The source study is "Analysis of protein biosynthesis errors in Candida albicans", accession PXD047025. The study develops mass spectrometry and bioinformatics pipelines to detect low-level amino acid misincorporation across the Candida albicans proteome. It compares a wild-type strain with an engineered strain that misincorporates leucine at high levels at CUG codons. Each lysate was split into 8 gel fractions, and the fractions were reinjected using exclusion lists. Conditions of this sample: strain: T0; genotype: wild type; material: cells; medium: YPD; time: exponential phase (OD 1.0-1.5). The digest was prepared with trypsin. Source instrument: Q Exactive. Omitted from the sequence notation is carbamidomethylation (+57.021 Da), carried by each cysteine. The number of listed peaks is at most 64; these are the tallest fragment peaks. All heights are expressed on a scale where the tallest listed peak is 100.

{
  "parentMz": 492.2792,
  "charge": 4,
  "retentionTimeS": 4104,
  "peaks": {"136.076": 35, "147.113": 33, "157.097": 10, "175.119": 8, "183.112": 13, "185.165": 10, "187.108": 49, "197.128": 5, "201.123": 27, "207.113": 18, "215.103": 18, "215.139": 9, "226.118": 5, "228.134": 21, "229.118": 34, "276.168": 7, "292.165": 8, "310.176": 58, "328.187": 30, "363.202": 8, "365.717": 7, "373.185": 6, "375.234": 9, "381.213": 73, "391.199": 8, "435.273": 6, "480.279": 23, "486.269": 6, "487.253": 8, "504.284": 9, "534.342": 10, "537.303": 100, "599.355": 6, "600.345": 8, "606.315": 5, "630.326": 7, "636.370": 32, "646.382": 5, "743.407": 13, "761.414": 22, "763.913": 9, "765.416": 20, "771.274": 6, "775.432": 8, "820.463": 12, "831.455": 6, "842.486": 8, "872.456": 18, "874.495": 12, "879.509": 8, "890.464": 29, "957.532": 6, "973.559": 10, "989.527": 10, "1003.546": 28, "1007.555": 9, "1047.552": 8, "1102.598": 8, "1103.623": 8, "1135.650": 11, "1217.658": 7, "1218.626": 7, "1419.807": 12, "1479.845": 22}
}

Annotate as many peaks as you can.
* 537.303 = y5+
* 381.213 = y3+
* 310.176 = y2+
* 187.108 = int. DV-CO
* 136.076 = imm. Y
* 229.118 = b2+
* 147.113 = y1+
* 636.370 = y6+
* 328.187 = b3+
* 201.123 = a2+
* 480.279 = y4+
* 228.134 = int. GVA
* 765.416 = y7+
* 215.103 = int. DV
* 1135.650 = y10+
* 989.527 = y9-H2O+
* 157.097 = int. VG
* 504.284 = int. LDKF
* 391.199 = int. DKF
* 363.202 = y3-H2O+
* 292.165 = y2-H2O+
* 276.168 = int. KF
* 831.455 = b7+

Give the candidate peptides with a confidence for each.
LDVLDKFKEIEVGVAYK (confidence 99%)

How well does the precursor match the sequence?
That is an error of +2.7 ppm, since the calculated m/z is 492.2778.